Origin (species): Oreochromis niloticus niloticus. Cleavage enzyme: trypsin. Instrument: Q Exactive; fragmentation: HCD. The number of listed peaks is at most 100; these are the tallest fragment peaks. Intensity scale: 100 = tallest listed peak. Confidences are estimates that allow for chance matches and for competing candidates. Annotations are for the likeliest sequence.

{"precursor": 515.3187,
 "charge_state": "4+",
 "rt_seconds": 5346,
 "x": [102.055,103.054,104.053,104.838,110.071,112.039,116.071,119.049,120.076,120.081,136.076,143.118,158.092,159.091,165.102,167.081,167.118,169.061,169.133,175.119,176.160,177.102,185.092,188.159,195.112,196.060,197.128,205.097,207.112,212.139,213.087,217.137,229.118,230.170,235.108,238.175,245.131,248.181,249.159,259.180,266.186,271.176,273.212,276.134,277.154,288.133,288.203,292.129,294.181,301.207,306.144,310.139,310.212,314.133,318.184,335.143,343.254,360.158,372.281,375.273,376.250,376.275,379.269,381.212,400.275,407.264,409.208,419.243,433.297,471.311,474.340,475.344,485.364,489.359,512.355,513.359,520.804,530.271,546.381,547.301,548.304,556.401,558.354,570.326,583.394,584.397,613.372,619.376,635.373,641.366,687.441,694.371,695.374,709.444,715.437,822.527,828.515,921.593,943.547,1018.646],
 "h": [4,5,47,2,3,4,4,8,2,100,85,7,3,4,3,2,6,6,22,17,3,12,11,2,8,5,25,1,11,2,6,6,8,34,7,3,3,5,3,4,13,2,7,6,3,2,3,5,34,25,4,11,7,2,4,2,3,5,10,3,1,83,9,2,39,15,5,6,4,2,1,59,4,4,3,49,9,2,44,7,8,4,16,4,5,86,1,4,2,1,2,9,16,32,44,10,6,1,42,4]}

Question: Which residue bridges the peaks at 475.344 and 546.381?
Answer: The interval measures 71.037 and matches alanine (A), residue mass 71.037.

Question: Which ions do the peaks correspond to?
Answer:
mz,ion
376.275,y1 +K[TMT6plex]
475.344,y2 +V
238.175,y2(2+)
546.381,y3 +A
709.444,y4 +Y
822.527,y5 +I
921.593,y6 +V
1018.646,y7 +P
558.354,y8(2+) +P
301.207,b1 +[TMT6plex]-A
400.275,b2 +V
513.359,b3 +L
584.397,b4 +A
715.437,b5 +M
828.515,b6 +L
943.547,b7 +D
273.212,a1
372.281,a2
485.364,a3
556.401,a4
687.441,a5
167.118,internal-PP-CO
169.133,internal-PV-CO
185.092,internal-DP-CO
195.112,internal-PP
197.128,internal-PV
207.112,internal-YA-CO
213.087,internal-DP
217.137,internal-ML-CO
229.118,internal-LD
235.108,internal-YA
245.131,internal-ML
249.159,internal-IY-CO
277.154,internal-IY
294.181,internal-PPV
310.139,internal-DPP
310.212,internal-PVI
360.158,internal-MLD
407.264,internal-PPVI
409.208,internal-DPPV
570.326,internal-PPVIY
641.366,internal-PPVIYA
104.053,imm M
136.076,imm Y
230.170,intact tag

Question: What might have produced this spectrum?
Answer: [TMT6plex]-AVLAMLDPPVIYAVK[TMT6plex]
Match probability: 99%

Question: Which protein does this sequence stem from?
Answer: Annexin (anxa13, A0A669D3E7), residues 79 to 93.

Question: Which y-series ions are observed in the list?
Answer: y1, y2, y3, y4, y5, y6, y7 and y8.